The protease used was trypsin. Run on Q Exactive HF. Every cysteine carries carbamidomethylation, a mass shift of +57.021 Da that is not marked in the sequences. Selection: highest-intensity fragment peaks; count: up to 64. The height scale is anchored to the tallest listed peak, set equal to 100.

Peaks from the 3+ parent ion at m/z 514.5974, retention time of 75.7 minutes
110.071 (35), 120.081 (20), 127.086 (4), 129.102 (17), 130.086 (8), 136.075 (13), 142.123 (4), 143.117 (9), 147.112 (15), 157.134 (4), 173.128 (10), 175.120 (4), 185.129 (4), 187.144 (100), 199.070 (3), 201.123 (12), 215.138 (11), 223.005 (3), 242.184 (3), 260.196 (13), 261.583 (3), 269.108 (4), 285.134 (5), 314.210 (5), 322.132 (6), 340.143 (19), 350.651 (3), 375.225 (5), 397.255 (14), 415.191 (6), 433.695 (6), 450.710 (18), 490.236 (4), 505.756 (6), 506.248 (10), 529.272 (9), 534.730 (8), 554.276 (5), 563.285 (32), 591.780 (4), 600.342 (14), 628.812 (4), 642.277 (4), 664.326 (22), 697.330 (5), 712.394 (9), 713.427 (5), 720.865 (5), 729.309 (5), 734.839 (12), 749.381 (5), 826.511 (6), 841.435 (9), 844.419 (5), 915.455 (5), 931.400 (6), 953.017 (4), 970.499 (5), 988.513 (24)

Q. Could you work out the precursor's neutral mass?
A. That works out to 1540.770 Da: (m/z − 1.00728) × 3.

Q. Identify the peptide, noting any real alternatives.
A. TLAMHFESLDHLK
ID confidence: 0.99

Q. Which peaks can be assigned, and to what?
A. 147.112 [y1], 260.196 [y2], 397.255 [y3], 712.394 [y6], 841.435 [y7], 988.513 [y8], 563.285 [y9²⁺], 628.812 [y10²⁺], 664.326 [y11²⁺], 720.865 [y12²⁺], 215.138 [b2], 554.276 [b5], 129.102 [y1-H2O], 130.086 [y1-NH3], 242.184 [y2-H2O], 970.499 [y8-H2O], 187.144 [a2], 157.134 [int(LA-CO)], 173.128 [int(SL-CO)], 185.129 [int(LA)], 201.123 [int(SL)], 269.108 [int(MH)], 285.134 [int(HF)], 340.143 [int(AMH)], 110.071 [imm H], 120.081 [imm F]

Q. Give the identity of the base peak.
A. m/z 187.144 is identified as a2, representing the first 2 residues (TL), charge 1+, minus CO.

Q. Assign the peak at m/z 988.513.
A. m/z 988.513 represents y8, namely the last 8 residues (FESLDHLK), charge 1+.